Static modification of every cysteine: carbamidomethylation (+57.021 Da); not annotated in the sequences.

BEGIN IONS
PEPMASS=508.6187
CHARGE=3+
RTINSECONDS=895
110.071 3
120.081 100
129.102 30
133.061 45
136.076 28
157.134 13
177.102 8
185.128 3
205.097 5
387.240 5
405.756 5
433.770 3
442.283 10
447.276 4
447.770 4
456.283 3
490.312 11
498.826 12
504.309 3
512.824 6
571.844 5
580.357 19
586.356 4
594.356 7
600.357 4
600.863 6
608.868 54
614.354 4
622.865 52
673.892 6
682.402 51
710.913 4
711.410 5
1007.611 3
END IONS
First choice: ALKRQGRTLYGFGG
Probability correct: 98%
Mods: none
Measured neutral mass: 1522.834 Da
Order taken from the database: A1-L2, K3-R7
Annotated peaks:
120.081 → immonium F
133.061 → y2
136.076 → immonium Y
157.134 → a2
177.102 → int GF-CO
185.128 → b2
205.097 → int GF
405.756 → b7++
447.276 → b8-H2O++
447.770 → b8-NH3++
456.283 → b8++
504.309 → b9-NH3++
512.824 → b9++
580.357 → b5-NH3
594.356 → b10++
614.354 → b11-NH3++
622.865 → b11++
1007.611 → b9-NH3

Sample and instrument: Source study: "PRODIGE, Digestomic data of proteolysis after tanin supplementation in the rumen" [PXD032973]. Organism(s): Medicago x varia. The analysis was done without digesting the sample with a protease.